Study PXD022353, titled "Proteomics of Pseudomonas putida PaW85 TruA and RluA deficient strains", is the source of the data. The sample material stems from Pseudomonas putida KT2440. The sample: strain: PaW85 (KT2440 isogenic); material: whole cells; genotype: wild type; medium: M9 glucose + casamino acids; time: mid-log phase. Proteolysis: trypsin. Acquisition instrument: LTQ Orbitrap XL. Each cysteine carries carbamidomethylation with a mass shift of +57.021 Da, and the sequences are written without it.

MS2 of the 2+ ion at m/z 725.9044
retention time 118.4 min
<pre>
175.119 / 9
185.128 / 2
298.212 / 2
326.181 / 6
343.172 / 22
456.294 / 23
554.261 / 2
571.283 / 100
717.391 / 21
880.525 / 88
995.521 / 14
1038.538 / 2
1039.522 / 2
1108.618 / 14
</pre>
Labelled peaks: y1 = 175.119 | y3-NH3 = 326.181 | b3 = 343.172 | y4 = 456.294 | b5-NH3 = 554.261 | b5 = 571.283 | parent-NH3(2+) = 717.391 | y8 = 880.525 | b9 = 995.521
Putative IDs:
#1 RADLDPVVEIPAR | very likely, 90%
Modifications: none
Theoretical neutral mass: 1449.7940 Da
Precursor error: +0.2 ppm
From protein: UDP-3-O-acyl-N-acetylglucosamine deacetylase (lpxC, Q88N71)
Protein positions: 41-53
Species: Pseudomonas putida
Neutral mass: 1449.794 Da
Residues whose order the peaks leave open: R1-D3, L4-D5, P6-E9, I10-A12